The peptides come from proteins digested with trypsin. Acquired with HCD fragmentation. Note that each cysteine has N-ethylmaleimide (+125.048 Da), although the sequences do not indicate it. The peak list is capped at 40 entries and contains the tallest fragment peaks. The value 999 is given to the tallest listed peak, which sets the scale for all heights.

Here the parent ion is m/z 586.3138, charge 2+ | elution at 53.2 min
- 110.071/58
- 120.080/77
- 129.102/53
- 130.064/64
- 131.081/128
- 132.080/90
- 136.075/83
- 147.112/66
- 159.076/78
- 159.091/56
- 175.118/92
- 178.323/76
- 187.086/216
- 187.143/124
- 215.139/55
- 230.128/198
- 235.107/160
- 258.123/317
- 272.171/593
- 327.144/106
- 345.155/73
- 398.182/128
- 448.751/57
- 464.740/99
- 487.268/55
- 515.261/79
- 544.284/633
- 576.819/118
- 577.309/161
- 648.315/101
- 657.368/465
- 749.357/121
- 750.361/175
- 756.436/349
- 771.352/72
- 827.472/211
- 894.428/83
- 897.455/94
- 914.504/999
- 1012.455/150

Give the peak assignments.
175.118 is y1+ +R, 544.284 is y5+, 657.368 is y6+ +L, 756.436 is y7+ +V, 827.472 is y8+ +A, 914.504 is y9+ +S, 258.123 is b2+ +AW, 345.155 is b3+ +S, 515.261 is b5+ +AV, 448.751 is y9-H2O++, 327.144 is b3-H2O+, 398.182 is b4-H2O+, 230.128 is a2+, 487.268 is a5+, 577.309 is precursor-H2O++, 131.081 is SA-CO internal, 159.076 is SA internal, 159.091 is imm W

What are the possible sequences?
AWSAVLPNASR
Assignment confidence: very high